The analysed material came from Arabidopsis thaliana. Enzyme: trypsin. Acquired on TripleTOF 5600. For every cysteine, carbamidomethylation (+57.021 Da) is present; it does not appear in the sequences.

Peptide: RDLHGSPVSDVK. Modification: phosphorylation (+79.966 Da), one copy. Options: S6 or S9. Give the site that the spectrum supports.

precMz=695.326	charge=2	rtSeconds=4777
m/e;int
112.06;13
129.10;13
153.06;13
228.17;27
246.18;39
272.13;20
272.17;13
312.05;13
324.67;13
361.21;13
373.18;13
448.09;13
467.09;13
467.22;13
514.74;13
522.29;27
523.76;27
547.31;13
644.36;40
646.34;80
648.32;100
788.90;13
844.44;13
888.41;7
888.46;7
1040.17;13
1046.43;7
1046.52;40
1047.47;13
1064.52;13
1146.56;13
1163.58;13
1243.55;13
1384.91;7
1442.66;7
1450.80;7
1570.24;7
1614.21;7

The answer is S6, corresponding to RDLHGS[Phospho]PVSDVK. Take y5 at 547.31 and y6 at 644.36: this evidence fits S6 and not S9.

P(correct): 99%
Annotated peaks:
- y2, 246.18
- b2, 272.13
- b6-H3PO4^2+, 324.67
- y3, 361.21
- b7-H3PO4^2+, 373.18
- b4, 522.29
- b10-H3PO4^2+, 523.76
- y5, 547.31
- y6, 644.36
- precursor-H3PO4^2+, 646.34
- b6-H3PO4, 648.32
- b8-H3PO4, 844.44
- b10-H3PO4, 1046.52
- b11, 1243.55